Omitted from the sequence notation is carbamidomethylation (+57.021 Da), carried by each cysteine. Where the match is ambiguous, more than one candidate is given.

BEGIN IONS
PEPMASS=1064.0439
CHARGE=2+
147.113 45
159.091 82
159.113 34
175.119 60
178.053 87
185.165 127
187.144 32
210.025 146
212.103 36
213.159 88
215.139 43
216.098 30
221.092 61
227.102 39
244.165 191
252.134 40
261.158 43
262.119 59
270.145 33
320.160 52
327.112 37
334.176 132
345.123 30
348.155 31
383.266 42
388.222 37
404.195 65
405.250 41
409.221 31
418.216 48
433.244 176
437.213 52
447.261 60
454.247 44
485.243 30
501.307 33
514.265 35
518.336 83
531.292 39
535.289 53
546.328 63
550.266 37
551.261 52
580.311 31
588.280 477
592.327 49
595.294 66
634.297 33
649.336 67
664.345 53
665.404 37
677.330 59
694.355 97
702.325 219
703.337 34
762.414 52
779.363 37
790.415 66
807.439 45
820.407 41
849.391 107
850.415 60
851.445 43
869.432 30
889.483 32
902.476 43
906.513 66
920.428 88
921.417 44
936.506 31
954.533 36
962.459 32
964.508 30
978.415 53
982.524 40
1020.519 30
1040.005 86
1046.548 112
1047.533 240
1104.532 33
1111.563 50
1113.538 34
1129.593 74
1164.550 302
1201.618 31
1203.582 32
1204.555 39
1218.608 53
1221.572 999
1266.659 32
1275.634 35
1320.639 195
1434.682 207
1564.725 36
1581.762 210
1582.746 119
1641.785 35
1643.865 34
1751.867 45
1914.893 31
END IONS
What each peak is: y1+ +K = 147.113, y2+ +P = 244.165, y3+ +C = 404.195, y5+ +PS = 588.280, y6+ +N = 702.325, y7+ +F = 849.391, y8+ +A = 920.428, y10+ +PF = 1164.550, y11+ +G = 1221.572, y12+ +V = 1320.639, y13+ +N = 1434.682, y14+ +F = 1581.762, y16+ +GL = 1751.867, b2+ +LV = 213.159, b4+ +YG = 433.244, b5+ +L = 546.328, b7+ +FN = 807.439, b8+ +V = 906.513, y11-NH3+ = 1204.555, y14-NH3+ = 1564.725, b7-NH3+ = 790.415, b8-NH3+ = 889.483, a2+ = 185.165, a4+ = 405.250, a5+ = 518.336, internal NP = 212.103, internal YG = 221.092, internal LF = 261.158, internal FN = 262.119, internal VYG = 320.160, internal PSC-H2O = 327.112, internal YGL = 334.176, internal PSC = 345.123
Suggested sequence: LVYGLFNVGPFAFNPSCPK
Assignment confidence: 99%
Modifications: only the fixed ones; Calculated monoisotopic mass: 2126.0659 Da; Precursor mass error: +3.4 ppm; Matched intensity: 57%; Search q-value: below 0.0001

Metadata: Organism(s): Arabidopsis thaliana. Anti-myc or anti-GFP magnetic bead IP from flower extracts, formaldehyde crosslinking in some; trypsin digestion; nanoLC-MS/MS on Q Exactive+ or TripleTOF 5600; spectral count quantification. enzyme=trypsin.